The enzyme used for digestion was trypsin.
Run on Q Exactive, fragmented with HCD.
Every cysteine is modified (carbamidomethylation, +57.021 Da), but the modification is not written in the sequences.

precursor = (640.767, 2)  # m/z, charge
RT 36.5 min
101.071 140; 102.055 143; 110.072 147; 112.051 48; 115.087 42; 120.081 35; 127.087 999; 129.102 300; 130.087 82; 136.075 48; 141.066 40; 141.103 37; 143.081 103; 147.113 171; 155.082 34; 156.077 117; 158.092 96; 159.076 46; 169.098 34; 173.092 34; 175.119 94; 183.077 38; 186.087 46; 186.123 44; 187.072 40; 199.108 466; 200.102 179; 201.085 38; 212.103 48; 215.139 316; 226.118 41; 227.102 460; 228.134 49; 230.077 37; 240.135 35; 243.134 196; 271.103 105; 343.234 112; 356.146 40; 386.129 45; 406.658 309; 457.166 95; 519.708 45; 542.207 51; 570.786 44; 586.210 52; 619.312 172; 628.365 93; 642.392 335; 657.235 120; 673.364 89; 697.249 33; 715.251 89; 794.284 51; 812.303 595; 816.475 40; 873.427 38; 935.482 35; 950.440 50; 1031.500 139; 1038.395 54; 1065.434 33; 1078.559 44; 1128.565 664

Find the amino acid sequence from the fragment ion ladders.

The precursor at m/z 640.767, charge 2+, has a neutral mass of 1279.519 Da.

y ladder from the C-terminus, baseline water + proton = 19.018:
y1 156.077: +137.059 = H
y2 271.103: +115.026 = D
y3 386.129: +115.026 = D
y4 457.166: +71.037 = A
y5 586.210: +129.044 = E
y6 715.251: +129.041 = E
y7 812.303: +97.052 = P
y9 1038.395: +226.092 = a gap that could be E + P
Gap between the last y ion and the whole peptide (MH+): 242.13 = a gap that could be E + L/I, or K + N

The steps fix {242.13}{226.092}PEEADDH, where a mass stands for residues that they leave open.

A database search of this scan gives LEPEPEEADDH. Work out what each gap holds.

242.13 Da is LE, whose residues add up to 242.127.
226.092 Da is PE, whose residues add up to 226.095.
Calculated mass 1279.520 Da; observed 1279.519 Da.

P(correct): 99%
Fragment ions:
102.055 → immonium E
110.072 → immonium H
156.077 → y1
215.139 → a2
243.134 → b2
271.103 → y2
356.146 → int EPE
386.129 → y3
406.658 → y7++
457.166 → y4
519.708 → y9++
542.207 → int PEEAD
586.210 → y5
657.235 → int PEEADD
697.249 → y6-H2O
715.251 → y6
794.284 → y7-H2O
812.303 → y7
1038.395 → y9